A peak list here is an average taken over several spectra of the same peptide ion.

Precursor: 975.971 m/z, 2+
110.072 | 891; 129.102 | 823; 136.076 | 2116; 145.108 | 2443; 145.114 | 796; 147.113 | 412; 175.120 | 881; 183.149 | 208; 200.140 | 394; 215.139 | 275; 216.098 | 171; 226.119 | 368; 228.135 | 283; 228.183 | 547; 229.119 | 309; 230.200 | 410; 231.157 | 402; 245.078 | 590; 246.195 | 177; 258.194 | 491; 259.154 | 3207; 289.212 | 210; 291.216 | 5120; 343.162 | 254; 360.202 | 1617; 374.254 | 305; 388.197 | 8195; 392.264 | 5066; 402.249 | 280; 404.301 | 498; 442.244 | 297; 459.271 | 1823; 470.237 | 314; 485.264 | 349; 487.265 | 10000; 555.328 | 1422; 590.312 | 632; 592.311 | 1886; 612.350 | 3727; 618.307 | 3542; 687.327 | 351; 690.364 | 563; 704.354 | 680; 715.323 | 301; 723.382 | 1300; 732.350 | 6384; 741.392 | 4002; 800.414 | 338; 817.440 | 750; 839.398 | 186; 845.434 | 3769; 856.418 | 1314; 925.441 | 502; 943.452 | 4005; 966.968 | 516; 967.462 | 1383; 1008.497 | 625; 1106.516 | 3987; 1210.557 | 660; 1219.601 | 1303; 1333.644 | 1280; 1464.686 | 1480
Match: [iTRAQ4plex]-NEVMNLYSDEGYTK[iTRAQ4plex] (firm, 99%)
Molecular formula: C79[13C]6H131N19[15N]2O29S; Explained intensity: 88%; Species: Plasmodium falciparum; Order not shown by the fragments: none
Fragment annotation:
136.076,Y immonium
145.108,tag ion
200.140,NL-CO internal
228.135,NL internal
229.119,EV internal
231.157,a1
245.078,DE internal
259.154,b1
291.216,y1
360.202,a2
374.254,y2-H2O
388.197,b2
392.264,y2
459.271,a3
470.237,b3-NH3
487.265,b3
555.328,y3
590.312,a4
612.350,y4
618.307,b4
704.354,a5
715.323,b5-NH3
723.382,y5-H2O
732.350,b5
741.392,y5
817.440,a6
839.398,y6-NH3
845.434,b6
856.418,y6
925.441,y7-H2O
943.452,y7
966.968,precursor-H2O++
967.462,precursor-NH3++
1008.497,b7
1106.516,y8
1210.557,b9
1219.601,y9
1333.644,y10
1464.686,y11

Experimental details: The sample comes from Plasmodium falciparum. The spectra were recorded with HCD fragmentation.